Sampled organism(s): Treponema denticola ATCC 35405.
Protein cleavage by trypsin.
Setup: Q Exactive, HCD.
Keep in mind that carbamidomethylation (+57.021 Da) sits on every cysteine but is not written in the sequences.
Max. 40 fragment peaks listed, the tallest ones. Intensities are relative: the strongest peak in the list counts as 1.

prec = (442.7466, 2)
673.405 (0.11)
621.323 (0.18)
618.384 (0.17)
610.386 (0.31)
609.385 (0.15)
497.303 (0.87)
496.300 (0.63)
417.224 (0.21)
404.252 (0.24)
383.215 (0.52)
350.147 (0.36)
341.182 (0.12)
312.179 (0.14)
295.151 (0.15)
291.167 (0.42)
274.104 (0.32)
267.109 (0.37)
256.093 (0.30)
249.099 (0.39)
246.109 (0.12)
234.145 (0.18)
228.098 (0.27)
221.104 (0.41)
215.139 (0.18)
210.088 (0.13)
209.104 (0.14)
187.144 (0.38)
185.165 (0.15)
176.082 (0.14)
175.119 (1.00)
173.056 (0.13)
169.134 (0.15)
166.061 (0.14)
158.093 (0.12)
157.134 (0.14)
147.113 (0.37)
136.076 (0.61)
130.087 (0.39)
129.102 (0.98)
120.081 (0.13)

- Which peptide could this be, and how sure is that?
  #1 EHTLIGSK, 0.99

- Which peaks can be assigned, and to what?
  y1-H2O 129.102, y1-NH3 130.087, y1 147.113, y2 234.145, b2-H2O 249.099, b2 267.109, y3 291.167, b3-H2O 350.147, y4 404.252, y6 618.384

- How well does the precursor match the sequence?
  Theoretical m/z 442.7454; mass error +2.6 ppm.